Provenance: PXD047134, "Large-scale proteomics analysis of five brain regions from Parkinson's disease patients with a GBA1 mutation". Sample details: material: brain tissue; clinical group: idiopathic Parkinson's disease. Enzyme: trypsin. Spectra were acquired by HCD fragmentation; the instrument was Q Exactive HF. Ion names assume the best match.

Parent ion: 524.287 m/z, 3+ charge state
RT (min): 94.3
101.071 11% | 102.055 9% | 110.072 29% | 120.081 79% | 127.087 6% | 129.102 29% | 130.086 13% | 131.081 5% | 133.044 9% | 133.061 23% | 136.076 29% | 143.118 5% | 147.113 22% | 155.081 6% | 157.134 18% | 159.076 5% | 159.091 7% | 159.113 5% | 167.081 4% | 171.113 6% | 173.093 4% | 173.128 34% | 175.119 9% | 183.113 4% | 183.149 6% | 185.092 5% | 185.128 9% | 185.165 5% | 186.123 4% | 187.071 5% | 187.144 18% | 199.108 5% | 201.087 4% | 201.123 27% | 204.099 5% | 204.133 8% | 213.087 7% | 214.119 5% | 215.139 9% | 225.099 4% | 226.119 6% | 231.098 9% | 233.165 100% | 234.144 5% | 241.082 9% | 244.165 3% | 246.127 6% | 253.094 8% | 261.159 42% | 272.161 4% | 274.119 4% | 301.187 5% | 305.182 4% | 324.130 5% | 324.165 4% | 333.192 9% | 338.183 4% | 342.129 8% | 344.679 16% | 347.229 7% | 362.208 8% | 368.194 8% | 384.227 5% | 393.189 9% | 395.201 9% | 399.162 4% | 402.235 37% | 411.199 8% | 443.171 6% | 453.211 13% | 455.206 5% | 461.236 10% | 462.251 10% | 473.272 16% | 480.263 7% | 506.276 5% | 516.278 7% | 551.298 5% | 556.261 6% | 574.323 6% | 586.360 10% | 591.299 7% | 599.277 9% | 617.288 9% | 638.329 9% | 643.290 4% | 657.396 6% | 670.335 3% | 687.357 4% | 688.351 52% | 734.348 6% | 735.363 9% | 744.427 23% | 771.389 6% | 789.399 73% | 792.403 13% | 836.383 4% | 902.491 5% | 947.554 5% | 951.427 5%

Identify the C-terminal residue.
Lysine, written K.

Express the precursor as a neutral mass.
Evaluating 3 × (m/z − 1.00728) gives 1569.839 Da.

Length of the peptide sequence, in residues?
A total of 16 residues.

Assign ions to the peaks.
147.113 y1; 204.133 y2; 305.182 y3; 402.235 y4; 473.272 y5; 586.360 y6; 657.396 y7; 744.427 y8; 201.123 b2; 617.288 b6; 129.102 y1-H2O; 130.086 y1-NH3; 186.123 y2-H2O; 384.227 y4-H2O; 183.113 b2-H2O; 599.277 b6-H2O; 173.128 a2; 301.187 a3; 101.071 immonium Q

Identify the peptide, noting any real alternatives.
- TVQSNSPISALAPTGK | 99%

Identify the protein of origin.
Vesicle-associated membrane protein-associated protein B/C (VAPB, O95292), residues 201 to 216.